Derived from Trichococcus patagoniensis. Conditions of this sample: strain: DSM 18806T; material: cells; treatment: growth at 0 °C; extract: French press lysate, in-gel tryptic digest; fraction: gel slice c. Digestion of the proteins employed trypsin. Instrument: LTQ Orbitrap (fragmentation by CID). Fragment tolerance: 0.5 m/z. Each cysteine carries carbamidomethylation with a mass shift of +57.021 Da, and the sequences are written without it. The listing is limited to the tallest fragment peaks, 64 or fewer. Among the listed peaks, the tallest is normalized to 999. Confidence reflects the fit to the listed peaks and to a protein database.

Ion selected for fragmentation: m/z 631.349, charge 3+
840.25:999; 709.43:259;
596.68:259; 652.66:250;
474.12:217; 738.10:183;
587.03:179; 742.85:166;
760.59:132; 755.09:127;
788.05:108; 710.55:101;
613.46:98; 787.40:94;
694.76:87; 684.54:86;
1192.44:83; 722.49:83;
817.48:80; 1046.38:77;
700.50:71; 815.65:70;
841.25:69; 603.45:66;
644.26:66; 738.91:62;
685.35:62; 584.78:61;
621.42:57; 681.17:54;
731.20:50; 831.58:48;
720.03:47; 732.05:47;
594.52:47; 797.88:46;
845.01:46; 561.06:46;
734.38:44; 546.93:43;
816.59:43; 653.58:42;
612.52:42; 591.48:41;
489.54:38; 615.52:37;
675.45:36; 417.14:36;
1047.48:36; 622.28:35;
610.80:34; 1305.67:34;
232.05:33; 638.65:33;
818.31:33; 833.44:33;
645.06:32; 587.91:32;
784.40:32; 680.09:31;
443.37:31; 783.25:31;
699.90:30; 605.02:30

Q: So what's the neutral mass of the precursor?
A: Computed: 1891.025 Da. Method: (m/z − 1.00728) × 3.

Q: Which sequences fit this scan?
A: IVGLAAQHESDAIIGVGGGK - almost certain

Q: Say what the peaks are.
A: 417.14 y5, 474.12 y6 +G, 587.03 y7 +I, 684.54 y14 2+, 720.03 y15 2+ +A, 755.09 y16 2+ +A, 840.25 y18 2+ +GL, 1192.44 b12, 596.68 b12 2+, 1305.67 b13 +I, 738.10 b15 2+ +IG, 788.05 b16 2+ +V, 845.01 b18 2+ +GG, 587.91 y7 M+1

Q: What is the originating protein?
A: Putative oxidoreductase (C8U37_105106, A0A2T5IN10), residues 79 to 98.

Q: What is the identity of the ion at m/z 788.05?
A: The ion b16 2+ accounts for m/z 788.05: the first 16 residues (IVGLAAQHESDAIIGV), charge 2+.